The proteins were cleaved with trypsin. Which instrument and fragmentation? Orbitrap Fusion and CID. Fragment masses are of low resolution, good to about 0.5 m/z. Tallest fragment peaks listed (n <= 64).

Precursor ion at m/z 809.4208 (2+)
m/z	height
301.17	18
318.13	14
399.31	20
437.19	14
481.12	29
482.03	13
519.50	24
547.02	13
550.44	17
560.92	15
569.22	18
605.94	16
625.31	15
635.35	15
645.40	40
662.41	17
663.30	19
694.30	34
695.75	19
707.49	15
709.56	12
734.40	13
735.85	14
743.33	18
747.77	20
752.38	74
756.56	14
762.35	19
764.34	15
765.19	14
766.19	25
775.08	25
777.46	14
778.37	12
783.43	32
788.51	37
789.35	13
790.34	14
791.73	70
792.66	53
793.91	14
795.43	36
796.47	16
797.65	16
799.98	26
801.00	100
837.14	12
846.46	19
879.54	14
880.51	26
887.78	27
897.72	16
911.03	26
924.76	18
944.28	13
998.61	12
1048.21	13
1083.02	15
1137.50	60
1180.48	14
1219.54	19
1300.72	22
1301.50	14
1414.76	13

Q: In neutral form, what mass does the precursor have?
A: 1616.827 Da, i.e. (m/z − 1.00728) × 2.

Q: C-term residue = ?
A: It is lysine (K).

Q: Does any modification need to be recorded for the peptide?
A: No, none to report.

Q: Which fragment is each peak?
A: 318.13 -> y3 +NGK, 481.12 -> y4 +Y, 694.30 -> y6 +NV, 880.51 -> y7 +W, 1219.54 -> y10 +PEL, 752.38 -> y12²⁺ +QR, 399.31 -> b3 +NQR, 625.31 -> b5 +PE, 1137.50 -> b9, 1300.72 -> b10 +Y, 1414.76 -> b11 +N, 301.17 -> y3-NH3

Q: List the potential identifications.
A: NQRPELWNVYNGK
Match confidence: 99%
Other candidates: none

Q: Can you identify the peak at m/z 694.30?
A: Ion: y6. m/z: 694.30. Corresponds to the last 6 residues (NVYNGK), charge 1+.

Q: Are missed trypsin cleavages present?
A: None present.